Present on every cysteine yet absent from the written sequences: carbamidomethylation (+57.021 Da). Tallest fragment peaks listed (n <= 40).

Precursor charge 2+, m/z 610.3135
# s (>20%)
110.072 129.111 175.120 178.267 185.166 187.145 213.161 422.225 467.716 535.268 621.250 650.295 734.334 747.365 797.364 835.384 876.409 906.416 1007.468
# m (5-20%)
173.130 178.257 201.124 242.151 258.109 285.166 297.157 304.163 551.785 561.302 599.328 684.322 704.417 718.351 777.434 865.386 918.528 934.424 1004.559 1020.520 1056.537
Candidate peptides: {"VITATLSDDER": "99%"}
Modifications: none; Formula: C50H86N14O21; Calculated mass: 1218.6092 Da; Mass error: +2.7 ppm; Share of listed intensity explained: 37%; Cleavages seen: 7 of 10; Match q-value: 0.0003; Protein's organism: Rhizobium etli; Measured neutral mass: 1218.612 Da
Ion assignments:
- y9, 1007.468
- a2, 185.166
- y1, 175.120
- y7, 835.384
- b2, 213.161
- y5, 621.250
- y8, 906.416
- y6, 734.334
- y2, 304.163

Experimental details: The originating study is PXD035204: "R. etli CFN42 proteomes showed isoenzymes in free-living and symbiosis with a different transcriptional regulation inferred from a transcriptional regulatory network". The sample comes from Rhizobium etli CFN 42. Proteins were cut into peptides with trypsin. Instrument: LTQ (fragmentation by HCD).